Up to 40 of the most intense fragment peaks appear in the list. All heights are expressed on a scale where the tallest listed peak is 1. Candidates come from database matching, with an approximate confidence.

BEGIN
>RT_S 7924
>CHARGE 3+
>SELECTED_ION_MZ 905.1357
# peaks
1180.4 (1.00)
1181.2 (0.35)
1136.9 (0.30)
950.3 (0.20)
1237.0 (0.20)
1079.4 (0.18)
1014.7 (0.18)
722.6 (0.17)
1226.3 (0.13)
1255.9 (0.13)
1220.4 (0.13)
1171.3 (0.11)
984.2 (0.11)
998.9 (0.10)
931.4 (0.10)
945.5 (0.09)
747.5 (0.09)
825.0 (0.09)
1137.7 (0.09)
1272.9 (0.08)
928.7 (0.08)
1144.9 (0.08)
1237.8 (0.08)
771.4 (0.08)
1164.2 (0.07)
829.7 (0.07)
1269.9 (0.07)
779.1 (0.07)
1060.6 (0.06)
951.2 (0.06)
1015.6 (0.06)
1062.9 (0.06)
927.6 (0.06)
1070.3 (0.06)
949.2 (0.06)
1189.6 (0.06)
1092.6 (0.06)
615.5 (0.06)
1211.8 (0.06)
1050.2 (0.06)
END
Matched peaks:
m/z 771.4: y7
m/z 945.5: y9
m/z 1092.6: y10
m/z 615.5: y11²⁺
m/z 722.6: y13²⁺
m/z 779.1: y14²⁺
m/z 829.7: y15²⁺
m/z 950.3: y17²⁺
m/z 1014.7: y18²⁺
m/z 1079.4: y19²⁺
m/z 1136.9: y20²⁺
m/z 1180.4: y21²⁺
m/z 1237.0: y22²⁺
m/z 825.0: y22³⁺
m/z 928.7: b17²⁺
m/z 1171.3: y21-H2O²⁺
Peptide call: GLALSDEEIQTILTHFSSPEVAAER (0.90)
Elemental formula: C118H189N31O42; Error: +9.1 ppm; Backbone bonds with an ion: 14 of 24; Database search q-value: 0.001; Species: Bdellovibrio bacteriovorus; Precursor neutral mass: 2712.385 Da; Order taken from the database: G1-A3, I9-Q10, L13-T14, P19-R25

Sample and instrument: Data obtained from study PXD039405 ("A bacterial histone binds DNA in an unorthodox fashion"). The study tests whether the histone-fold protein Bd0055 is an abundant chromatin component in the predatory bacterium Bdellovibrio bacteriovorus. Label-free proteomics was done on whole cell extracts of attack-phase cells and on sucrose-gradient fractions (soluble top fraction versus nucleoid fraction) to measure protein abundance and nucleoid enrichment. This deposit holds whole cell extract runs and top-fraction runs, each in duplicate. Sample conditions: organism: Bdellovibrio bacteriovorus; material: cells; extract: sucrose gradient top fraction (soluble cytosolic proteins); method: LTQ Orbitrap Velos, CID, 120 min stepped gradient. Proteins were proteolysed with trypsin. Fragmentation was done with CID. Fragments were measured at unit resolution, so match them within 0.5 m/z.